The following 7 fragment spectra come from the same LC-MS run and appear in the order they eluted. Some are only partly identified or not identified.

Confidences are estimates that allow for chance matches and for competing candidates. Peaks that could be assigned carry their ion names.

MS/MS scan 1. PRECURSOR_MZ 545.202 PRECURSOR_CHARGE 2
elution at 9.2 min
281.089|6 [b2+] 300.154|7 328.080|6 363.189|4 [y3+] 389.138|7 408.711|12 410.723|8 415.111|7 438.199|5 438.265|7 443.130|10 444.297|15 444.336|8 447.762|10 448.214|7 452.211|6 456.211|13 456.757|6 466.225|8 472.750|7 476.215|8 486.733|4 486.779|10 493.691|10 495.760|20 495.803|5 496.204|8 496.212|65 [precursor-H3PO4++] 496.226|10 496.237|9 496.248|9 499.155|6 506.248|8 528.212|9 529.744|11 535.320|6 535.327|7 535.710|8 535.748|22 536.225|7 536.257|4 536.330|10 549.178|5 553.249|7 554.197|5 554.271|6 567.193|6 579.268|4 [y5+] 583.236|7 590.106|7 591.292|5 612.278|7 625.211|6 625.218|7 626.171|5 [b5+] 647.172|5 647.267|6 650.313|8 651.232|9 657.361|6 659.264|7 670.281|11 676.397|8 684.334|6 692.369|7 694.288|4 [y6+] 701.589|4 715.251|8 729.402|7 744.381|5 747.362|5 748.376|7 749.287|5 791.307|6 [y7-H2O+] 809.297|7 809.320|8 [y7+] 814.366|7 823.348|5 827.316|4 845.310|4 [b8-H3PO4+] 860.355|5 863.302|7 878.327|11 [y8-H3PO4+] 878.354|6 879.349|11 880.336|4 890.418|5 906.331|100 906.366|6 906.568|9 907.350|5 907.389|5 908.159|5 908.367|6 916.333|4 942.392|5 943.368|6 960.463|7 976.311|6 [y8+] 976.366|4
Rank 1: LS[+79.9663]DDDTESK (very likely)
Modifications: phosphorylation on S2
Calculated mass: 1088.3911 Da
Organism: Homo sapiens
Precursor neutral mass: 1088.389 Da

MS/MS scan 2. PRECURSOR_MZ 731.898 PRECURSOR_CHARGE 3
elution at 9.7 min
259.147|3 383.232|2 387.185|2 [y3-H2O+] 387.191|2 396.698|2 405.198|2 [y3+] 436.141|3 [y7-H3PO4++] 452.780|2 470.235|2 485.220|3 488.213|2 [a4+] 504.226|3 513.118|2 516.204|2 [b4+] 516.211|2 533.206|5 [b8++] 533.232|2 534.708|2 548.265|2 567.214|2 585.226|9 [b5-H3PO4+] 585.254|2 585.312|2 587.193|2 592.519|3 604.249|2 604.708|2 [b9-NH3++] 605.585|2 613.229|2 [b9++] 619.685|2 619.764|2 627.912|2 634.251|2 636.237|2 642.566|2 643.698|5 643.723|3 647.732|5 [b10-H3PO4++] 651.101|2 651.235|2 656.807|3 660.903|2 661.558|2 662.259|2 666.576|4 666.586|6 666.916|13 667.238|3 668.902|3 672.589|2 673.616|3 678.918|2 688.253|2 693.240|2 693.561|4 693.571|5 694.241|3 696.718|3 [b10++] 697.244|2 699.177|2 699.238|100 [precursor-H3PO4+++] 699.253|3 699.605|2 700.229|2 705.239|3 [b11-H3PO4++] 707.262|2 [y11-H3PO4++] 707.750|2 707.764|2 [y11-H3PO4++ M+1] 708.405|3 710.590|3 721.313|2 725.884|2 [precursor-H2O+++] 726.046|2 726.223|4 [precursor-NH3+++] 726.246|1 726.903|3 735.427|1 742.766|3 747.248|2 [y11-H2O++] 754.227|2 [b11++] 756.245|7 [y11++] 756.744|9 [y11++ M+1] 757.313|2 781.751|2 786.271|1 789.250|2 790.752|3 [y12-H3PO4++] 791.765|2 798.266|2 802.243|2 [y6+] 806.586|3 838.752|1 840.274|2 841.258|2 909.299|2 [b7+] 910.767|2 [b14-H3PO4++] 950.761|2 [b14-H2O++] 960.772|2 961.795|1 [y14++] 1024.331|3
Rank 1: DREDS[+79.9663]PERC[+57.0215]S[+79.9663]DS[+79.9663]DEEK (near certain)
Modifications: phosphorylation on S5, carbamidomethylation on C9, phosphorylation on S10 and phosphorylation on S12
Calculated mass: 2192.6644 Da
Organism: Homo sapiens
Precursor neutral mass: 2192.672 Da

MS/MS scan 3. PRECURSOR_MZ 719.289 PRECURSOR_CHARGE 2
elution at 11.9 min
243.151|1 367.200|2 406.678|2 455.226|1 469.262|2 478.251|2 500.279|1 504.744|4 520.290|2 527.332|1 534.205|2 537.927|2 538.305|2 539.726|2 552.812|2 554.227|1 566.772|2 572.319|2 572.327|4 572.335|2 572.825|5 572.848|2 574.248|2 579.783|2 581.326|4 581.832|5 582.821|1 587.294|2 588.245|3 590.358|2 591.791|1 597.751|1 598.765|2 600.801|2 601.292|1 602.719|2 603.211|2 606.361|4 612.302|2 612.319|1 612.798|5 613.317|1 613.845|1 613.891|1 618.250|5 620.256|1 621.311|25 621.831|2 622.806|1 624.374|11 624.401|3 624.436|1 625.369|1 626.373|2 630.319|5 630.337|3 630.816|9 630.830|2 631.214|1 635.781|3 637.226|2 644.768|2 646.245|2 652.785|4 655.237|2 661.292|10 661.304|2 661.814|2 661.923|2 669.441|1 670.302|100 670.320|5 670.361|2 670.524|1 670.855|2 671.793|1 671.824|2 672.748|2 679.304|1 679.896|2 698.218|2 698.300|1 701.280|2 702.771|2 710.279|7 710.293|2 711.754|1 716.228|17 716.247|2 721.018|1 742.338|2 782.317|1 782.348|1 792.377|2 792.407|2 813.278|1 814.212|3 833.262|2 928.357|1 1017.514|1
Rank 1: not identified
Precursor neutral mass: 1436.563 Da

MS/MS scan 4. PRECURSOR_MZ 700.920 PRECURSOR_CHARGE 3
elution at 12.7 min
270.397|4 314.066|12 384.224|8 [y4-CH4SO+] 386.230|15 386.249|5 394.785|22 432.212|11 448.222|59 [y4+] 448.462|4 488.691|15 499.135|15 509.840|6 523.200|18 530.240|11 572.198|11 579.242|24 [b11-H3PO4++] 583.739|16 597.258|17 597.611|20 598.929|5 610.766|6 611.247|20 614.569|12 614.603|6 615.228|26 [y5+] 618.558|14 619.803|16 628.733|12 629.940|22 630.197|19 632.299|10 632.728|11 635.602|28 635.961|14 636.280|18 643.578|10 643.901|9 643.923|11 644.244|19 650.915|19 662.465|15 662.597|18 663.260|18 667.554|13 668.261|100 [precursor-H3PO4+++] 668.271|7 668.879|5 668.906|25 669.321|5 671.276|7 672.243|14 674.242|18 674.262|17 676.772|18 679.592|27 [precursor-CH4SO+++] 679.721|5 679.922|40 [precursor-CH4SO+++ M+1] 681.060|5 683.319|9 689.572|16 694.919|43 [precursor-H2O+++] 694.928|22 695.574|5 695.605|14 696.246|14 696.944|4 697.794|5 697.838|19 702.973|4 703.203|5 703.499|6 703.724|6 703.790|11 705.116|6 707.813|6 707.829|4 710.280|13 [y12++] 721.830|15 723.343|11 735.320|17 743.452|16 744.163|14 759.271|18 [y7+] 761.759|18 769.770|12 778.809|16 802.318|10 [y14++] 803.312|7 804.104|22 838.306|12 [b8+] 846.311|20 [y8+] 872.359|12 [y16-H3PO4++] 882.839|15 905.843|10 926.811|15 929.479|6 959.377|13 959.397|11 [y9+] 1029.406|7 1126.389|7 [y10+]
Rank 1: DGSGT[+79.9663]PSRHS[+79.9663]LSGSS[+79.9663]PGM[+15.9949]K (toss-up) / DGS[+79.9663]GTPSRHS[+79.9663]LSGSS[+79.9663]PGM[+15.9949]K (long shot) / DGSGT[+79.9663]PSRHS[+79.9663]LSGS[+79.9663]SPGM[+15.9949]K (long shot)
Precursor neutral mass: 2099.738 Da

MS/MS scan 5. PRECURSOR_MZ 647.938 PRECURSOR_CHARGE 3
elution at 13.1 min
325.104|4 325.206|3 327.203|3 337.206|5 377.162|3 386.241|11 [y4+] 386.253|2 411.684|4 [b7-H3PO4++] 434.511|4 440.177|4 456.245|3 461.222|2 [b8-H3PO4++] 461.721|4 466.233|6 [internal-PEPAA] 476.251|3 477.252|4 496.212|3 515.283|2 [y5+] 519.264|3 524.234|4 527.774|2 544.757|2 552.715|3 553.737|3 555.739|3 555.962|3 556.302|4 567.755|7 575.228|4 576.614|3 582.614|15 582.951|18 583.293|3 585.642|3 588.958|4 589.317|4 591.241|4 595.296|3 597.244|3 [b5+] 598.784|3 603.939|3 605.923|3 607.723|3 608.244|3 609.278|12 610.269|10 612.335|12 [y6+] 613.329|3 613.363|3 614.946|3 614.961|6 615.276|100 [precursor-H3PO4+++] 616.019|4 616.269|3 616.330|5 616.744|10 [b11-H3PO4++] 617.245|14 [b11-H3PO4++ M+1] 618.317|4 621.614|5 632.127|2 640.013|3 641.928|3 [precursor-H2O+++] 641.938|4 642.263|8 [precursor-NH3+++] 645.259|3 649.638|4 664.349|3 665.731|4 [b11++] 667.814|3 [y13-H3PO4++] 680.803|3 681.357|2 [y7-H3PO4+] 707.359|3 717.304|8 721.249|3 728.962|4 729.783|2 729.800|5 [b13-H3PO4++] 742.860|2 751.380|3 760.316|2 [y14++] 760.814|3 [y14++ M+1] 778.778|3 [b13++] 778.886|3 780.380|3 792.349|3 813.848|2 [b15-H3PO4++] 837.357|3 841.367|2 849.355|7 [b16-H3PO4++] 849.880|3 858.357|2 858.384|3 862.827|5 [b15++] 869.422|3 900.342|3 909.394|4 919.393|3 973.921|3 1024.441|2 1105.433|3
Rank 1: RVS[+79.9663]SSRS[+79.9663]VSGS[+79.9663]PEPAAK (long shot) / RVS[+79.9663]SS[+79.9663]RSVSGS[+79.9663]PEPAAK (long shot) / RVS[+79.9663]SSRS[+79.9663]VS[+79.9663]GSPEPAAK (long shot) / RVSS[+79.9663]SRS[+79.9663]VSGS[+79.9663]PEPAAK (long shot)
Precursor neutral mass: 1940.792 Da

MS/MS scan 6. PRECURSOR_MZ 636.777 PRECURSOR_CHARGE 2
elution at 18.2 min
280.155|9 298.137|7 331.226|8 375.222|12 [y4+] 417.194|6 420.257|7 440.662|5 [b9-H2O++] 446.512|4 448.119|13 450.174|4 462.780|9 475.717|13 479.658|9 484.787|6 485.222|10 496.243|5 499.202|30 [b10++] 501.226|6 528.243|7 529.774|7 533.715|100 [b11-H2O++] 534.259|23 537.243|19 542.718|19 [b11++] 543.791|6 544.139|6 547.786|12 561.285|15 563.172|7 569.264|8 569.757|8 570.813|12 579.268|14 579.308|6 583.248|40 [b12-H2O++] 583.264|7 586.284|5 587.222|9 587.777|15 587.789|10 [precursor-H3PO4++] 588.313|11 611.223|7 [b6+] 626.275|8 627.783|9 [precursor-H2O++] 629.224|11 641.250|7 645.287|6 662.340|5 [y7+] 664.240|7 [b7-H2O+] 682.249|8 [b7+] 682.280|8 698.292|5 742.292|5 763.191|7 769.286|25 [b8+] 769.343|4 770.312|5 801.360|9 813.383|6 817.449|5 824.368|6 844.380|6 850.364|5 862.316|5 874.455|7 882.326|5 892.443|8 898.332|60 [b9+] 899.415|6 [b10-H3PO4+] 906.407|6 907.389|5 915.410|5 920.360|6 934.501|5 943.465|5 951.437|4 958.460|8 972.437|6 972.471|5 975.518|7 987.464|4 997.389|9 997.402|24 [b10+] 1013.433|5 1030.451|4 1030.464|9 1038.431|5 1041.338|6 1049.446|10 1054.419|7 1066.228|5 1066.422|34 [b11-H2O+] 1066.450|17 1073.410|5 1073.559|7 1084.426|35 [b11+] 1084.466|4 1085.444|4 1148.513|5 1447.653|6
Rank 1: KGSS[+79.9663]GNASEVSVA (toss-up) / KGS[+79.9663]SGNASEVSVA (toss-up)
Organism: Homo sapiens
Precursor neutral mass: 1271.539 Da

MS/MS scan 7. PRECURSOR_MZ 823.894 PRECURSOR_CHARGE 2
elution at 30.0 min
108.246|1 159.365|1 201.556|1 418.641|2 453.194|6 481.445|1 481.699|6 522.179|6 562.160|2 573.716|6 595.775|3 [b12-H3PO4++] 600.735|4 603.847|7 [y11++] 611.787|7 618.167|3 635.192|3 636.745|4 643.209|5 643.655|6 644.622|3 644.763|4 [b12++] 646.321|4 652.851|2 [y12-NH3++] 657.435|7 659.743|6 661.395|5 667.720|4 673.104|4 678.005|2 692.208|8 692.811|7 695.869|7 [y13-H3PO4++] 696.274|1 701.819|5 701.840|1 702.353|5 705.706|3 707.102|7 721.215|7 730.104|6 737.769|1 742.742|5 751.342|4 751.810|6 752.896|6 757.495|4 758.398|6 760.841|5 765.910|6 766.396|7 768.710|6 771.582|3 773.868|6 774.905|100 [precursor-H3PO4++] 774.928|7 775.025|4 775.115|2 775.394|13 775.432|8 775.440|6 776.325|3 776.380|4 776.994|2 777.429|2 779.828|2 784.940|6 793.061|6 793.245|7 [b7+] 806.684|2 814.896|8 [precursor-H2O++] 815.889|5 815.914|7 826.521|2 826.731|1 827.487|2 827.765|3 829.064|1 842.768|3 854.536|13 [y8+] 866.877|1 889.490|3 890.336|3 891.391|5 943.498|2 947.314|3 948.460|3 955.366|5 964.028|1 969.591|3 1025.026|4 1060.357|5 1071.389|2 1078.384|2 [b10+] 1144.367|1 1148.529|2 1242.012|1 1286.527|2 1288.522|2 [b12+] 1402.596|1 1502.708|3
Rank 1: TGS[+79.9663]DHTNPTSPLLVK (long shot) / TGSDHT[+79.9663]NPTSPLLVK (long shot) / T[+79.9663]GSDHTNPTSPLLVK (long shot)
Precursor neutral mass: 1645.773 Da

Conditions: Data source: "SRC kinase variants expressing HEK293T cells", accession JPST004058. Organism(s): Homo sapiens. Conditions of this sample: strain: HEK293T; material: cell lysate; extract: TiO2 phosphopeptide enrichment. Proteolytic enzyme: trypsin.